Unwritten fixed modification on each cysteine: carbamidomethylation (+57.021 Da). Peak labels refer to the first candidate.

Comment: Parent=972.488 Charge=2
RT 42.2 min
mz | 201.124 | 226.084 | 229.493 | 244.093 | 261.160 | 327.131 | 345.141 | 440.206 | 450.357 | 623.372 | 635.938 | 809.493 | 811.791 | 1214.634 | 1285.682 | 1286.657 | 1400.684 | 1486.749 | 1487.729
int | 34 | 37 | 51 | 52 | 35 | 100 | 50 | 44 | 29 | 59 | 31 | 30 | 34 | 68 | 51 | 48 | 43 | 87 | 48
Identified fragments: 623.372 y5, 809.493 y7 +SV, 1214.634 y10 +EFE, 1285.682 y11 +A, 1486.749 y13 +SN, 244.093 b2 +NE, 345.141 b3 +T, 226.084 b2-H2O, 327.131 b3-H2O, 201.124 LS internal
Candidate peptides:
#1 NETLSNAEFESVLSYLK - fairly confident
Modifications: none | Theoretical neutral mass: 1942.9524 Da | Cleavages seen: 7 of 16 | Order taken from the database: N1-E2, S5-N6, E8-E10, S11-V12, L13-K17

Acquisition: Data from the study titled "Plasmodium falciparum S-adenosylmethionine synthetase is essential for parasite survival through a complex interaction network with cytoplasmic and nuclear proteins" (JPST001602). Recorded for this sample: organism: Plasmodium falciparum; strain: NF54; extract: streptavidin pull-down of biotinylated proteins; method: nanoLC-MS/MS Orbitrap Exploris 480 DDA positive mode. Enzyme: trypsin. The spectra were recorded with HCD fragmentation.